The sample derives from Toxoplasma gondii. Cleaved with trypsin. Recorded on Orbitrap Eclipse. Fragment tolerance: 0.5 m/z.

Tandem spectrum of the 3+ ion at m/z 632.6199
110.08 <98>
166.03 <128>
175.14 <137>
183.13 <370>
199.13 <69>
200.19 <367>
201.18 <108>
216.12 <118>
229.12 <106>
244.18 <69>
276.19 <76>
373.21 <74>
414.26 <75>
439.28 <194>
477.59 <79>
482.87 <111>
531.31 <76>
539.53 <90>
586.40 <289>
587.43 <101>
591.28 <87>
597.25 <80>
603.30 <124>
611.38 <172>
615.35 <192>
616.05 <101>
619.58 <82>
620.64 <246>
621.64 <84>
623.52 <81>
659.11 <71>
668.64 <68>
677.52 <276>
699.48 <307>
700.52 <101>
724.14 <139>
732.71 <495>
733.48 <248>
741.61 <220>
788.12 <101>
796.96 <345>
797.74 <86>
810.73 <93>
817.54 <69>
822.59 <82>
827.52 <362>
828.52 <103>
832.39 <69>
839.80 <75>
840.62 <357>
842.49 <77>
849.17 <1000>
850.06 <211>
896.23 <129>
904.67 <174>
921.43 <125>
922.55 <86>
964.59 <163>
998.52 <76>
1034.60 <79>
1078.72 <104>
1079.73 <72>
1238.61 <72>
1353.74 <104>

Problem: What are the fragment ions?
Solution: y1 +R at 175.14, y2 +T at 276.19, y3 +Y at 439.28, y4 +F at 586.40, y5 +L at 699.48, y6 +Q at 827.52, y6++ at 414.26, y7 +H at 964.59, y7++ at 482.87, y8 +N at 1078.72, y9 +C[Carbamidomethyl] at 1238.61, y10 +D at 1353.74, y10++ at 677.52, y11++ +Q at 741.61, y13++ +SQ at 849.17, b2 +AQ at 200.19, b13++ at 810.73, b2-NH3 at 183.13, imm. H at 110.08, y4 iso1 at 587.43, y5 iso1 at 700.52, y6 iso1 at 828.52, y8 iso1 at 1079.73

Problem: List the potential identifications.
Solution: AQSQQDC[Carbamidomethyl]NHQLFYTR
Probability correct: 0.99
Also possible: none

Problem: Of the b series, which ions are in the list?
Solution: b2 and b13.

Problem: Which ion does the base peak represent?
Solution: m/z 849.17 is y13++: the last 13 residues (SQQDCNHQLFYTR), charge 2+.

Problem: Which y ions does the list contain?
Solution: y1, y2, y3, y4, y5, y6, y7, y8, y9, y10, y11 and y13.

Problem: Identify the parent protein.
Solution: Sortilin, putative (TGME49_290160, S8F3E1), residues 266 to 280.